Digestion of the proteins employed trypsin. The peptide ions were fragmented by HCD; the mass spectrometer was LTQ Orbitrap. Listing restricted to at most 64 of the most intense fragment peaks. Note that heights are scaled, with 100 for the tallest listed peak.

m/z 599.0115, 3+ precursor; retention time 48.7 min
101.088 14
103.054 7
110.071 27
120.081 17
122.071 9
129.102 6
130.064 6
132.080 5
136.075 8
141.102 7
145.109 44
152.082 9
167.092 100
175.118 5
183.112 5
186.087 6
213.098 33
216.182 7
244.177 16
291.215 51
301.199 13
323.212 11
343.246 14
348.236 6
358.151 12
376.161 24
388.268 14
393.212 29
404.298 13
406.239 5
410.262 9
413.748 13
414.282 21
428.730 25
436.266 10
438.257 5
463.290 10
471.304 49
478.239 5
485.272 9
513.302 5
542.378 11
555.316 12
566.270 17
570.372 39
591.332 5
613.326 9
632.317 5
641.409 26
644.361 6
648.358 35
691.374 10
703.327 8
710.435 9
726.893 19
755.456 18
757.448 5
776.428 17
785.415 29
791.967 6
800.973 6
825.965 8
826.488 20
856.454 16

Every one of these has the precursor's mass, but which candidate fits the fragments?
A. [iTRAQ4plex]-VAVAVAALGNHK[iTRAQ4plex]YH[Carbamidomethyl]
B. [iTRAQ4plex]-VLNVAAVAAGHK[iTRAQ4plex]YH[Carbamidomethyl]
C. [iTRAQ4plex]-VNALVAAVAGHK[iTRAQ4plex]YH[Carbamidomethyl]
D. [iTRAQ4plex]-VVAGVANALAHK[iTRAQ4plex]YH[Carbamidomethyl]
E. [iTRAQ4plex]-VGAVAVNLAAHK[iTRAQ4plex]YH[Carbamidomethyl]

D ([iTRAQ4plex]-VVAGVANALAHK[iTRAQ4plex]YH[Carbamidomethyl]). Per candidate, the matched b and y ions number 11 for A, 13 for B, 10 for C, 22 for D and 15 for E.

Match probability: 0.90
Matched peaks:
mz,ion
110.07,H immonium
136.08,Y immonium
145.11,tag ion
186.09,AN internal
213.10,y1
216.18,a1
244.18,b1
343.25,b2
358.15,y2-H2O
376.16,y2
393.21,y4 2+
410.26,HK[iTRAQ4plex] internal
414.28,b3
428.73,y5 2+
436.27,K[iTRAQ4plex]Y internal
471.30,b4
485.27,y6 2+
542.38,a5
570.37,b5
613.33,y9 2+
641.41,b6
644.36,AHK[iTRAQ4plex]Y internal
648.36,y3
691.37,y11 2+
710.44,b12 2+
726.89,y12 2+
755.46,b7
776.43,y13 2+
785.42,y4
791.97,b13 2+
826.49,b8
856.45,y5